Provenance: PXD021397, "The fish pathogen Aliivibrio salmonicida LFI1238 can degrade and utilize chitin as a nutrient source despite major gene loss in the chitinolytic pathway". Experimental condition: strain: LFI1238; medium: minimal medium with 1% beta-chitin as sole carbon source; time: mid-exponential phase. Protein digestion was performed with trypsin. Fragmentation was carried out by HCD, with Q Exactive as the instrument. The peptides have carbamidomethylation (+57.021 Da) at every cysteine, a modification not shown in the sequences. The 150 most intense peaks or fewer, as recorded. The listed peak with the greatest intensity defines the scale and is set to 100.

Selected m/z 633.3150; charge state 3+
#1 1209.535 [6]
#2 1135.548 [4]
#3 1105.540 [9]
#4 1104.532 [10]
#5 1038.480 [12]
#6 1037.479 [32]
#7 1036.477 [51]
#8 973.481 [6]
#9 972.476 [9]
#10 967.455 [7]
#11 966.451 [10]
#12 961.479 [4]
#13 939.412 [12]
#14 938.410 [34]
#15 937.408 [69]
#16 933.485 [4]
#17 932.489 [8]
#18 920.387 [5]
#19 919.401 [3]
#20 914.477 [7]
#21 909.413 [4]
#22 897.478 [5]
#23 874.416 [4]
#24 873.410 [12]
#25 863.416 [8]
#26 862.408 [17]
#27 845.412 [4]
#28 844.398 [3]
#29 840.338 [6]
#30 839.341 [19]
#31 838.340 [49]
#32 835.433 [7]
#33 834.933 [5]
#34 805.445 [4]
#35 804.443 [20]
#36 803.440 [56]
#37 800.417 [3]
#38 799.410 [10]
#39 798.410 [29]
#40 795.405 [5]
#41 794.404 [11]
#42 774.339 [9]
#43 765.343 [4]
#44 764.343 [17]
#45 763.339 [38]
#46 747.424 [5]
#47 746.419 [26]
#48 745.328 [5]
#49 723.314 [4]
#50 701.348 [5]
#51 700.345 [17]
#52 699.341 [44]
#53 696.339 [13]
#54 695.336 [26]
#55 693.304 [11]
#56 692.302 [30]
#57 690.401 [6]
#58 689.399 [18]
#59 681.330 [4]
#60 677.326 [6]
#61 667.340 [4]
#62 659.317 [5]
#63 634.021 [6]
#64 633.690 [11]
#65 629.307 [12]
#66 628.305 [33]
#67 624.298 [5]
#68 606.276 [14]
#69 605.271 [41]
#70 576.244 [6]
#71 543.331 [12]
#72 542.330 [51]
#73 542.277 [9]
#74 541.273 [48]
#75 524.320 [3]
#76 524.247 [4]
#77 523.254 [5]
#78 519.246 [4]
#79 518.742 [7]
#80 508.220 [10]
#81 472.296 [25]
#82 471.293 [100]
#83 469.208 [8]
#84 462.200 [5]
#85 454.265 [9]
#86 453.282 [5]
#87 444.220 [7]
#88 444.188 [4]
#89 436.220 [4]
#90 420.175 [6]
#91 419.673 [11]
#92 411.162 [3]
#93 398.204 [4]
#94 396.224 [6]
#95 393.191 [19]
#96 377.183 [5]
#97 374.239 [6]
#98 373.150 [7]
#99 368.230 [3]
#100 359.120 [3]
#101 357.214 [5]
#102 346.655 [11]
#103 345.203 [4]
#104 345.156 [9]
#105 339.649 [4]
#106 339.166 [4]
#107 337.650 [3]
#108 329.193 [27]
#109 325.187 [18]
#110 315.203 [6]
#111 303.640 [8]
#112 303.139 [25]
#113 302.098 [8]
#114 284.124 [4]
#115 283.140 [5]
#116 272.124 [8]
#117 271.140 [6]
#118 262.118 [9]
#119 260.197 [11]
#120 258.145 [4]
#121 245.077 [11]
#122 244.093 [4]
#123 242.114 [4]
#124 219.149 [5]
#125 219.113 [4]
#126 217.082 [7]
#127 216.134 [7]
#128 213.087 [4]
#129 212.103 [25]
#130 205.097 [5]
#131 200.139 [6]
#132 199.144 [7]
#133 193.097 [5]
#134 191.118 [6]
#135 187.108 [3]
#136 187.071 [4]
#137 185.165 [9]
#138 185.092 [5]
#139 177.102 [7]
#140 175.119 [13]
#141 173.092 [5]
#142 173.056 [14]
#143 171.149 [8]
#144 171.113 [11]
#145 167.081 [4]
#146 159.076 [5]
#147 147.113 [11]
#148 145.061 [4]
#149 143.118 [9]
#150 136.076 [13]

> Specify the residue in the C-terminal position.
Lysine, K.

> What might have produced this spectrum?
SKGYSTAVGDEGGFAPNLK (0.99)

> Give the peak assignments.
* 136.08 = immonium Y
* 147.11 = y1
* 216.13 = b2
* 244.09 = int. EGG
* 260.20 = y2
* 262.12 = int. GGF
* 272.12 = int. VGD
* 283.14 = int. APN
* 302.10 = int. GDE
* 325.19 = int. PNL
* 339.17 = b7-H2O 2+
* 345.20 = y6 2+
* 357.21 = y3-NH3
* 359.12 = int. GDEG
* 374.24 = y3
* 396.22 = int. APNL
* 436.22 = b4
* 453.28 = y4-H2O
* 454.27 = y4-NH3
* 471.29 = y4
* 472.30 = y4 13C
* 523.25 = b5
* 542.33 = y5
* 543.33 = y5 13C
* 605.27 = b13 2+
* 624.30 = b6
* 667.34 = a7
* 677.33 = b7-H2O
* 689.40 = y6
* 690.40 = y6 13C
* 695.34 = b7
* 696.34 = b7 13C
* 746.42 = y7
* 747.42 = y7 13C
* 794.40 = b8
* 795.41 = b8 13C
* 803.44 = y8
* 804.44 = y8 13C
* 805.45 = y8 13C2
* 914.48 = y9-H2O
* 932.49 = y9
* 933.49 = y9 13C
* 966.45 = b10
* 967.46 = b10 13C
* 1104.53 = y11
* 1105.54 = y11 13C
* 1209.54 = b13
Probably co-isolated: KGEM(+15.99)NFDVVVASPDAM(+15.99)R (3+), giving y1 175.12, y3 393.19, b4 462.20, y4 508.22, b5 576.24, y6 692.30, b6 723.31, y7 763.34, b7 838.34, y8 862.41, b8 937.41, y9 961.48, b9 1036.48, b10 1135.55